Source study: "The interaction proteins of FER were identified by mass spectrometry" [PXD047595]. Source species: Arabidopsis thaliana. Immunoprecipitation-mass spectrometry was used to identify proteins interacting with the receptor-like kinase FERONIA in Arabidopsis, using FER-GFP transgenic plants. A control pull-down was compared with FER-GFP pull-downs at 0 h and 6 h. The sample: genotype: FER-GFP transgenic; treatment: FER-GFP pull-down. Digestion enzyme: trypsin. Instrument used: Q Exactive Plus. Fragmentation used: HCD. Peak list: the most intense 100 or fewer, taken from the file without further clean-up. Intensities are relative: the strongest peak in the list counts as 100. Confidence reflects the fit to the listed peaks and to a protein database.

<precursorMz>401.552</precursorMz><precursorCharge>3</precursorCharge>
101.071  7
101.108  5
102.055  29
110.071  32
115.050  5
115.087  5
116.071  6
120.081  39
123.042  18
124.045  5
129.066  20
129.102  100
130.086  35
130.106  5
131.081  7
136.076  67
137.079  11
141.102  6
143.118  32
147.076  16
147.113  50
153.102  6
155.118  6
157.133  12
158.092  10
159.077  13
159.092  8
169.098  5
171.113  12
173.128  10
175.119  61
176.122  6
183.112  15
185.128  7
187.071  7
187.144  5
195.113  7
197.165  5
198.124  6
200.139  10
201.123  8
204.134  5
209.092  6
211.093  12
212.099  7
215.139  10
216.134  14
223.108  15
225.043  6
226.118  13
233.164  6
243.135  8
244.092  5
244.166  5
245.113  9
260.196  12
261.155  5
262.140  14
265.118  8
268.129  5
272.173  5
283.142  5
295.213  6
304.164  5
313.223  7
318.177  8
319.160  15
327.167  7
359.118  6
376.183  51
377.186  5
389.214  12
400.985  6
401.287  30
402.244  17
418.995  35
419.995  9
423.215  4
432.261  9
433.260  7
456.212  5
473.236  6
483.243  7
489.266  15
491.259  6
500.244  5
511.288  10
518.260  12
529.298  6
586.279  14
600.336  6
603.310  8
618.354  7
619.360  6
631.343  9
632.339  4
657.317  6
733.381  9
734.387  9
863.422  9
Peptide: KALESANLGGDK
Probability: 0.99
Alternatives: -
Modifications: none; Bonds covered: 9 of 11; Measured neutral mass: 1201.634 Da; Order taken from the database: K1-A2, E4-S5
Fragment matches: 129.102 y1-H2O, 376.183 y4, 147.113 y1, 130.086 y1-NH3, 102.055 Imm-E, 489.266 y5, 319.160 y3, 183.112 b2-NH3, 586.279 y6-NH3, 262.140 y2, 200.139 b2, 511.288 b5-H2O, 245.113 y2-NH3, 603.310 y6, 313.223 b3, 600.336 b6, 295.213 b3-H2O, 529.298 b5, 657.317 y7-NH3, 130.106 y1-H2O M+1, 377.186 y4 M+1, 101.108 a1